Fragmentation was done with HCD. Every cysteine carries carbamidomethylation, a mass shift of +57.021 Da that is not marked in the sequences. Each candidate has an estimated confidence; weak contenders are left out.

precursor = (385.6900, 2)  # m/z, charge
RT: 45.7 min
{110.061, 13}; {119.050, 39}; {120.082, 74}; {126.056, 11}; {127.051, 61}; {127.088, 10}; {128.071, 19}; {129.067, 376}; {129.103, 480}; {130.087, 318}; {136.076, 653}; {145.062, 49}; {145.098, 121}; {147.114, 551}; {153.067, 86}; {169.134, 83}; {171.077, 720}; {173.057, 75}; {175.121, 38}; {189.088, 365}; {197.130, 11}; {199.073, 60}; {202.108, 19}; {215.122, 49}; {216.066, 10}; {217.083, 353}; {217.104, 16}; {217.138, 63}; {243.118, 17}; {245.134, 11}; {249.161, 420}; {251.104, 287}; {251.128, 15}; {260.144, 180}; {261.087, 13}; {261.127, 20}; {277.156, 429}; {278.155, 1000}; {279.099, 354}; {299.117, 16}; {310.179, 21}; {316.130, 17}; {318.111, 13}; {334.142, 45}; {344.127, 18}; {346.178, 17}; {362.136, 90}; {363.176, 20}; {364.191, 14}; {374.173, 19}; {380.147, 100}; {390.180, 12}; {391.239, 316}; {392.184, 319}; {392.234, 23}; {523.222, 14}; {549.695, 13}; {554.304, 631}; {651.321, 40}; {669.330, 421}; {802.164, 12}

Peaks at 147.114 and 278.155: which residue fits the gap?
Peak-to-peak difference 131.041; matches methionine (M), residue mass 131.040.

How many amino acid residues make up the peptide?
The peptide has 6 residues.

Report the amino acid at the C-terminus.
K, lysine.

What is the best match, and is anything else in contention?
TDYLMK
Certainty: 90%

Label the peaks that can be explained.
129.103 = y1-H2O, 130.087 = y1-NH3, 136.076 = imm. Y, 147.114 = y1, 189.088 = a2, 199.073 = b2-H2O, 217.083 = b2, 217.138 = int LM-CO, 245.134 = int LM, 249.161 = int YL-CO, 251.104 = int DY-CO, 260.144 = y2-H2O, 261.127 = y2-NH3, 277.156 = int YL, 278.155 = y2, 279.099 = int DY, 362.136 = b3-H2O, 380.147 = b3, 391.239 = y3, 392.184 = int DYL, 523.222 = int DYLM, 554.304 = y4, 651.321 = y5-H2O, 669.330 = y5

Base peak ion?
That peak, m/z 278.155, is y2: the last 2 residues (MK), charge 1+.

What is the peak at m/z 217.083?
The signal at m/z 217.083 is annotated b2: the first 2 residues (TD), charge 1+.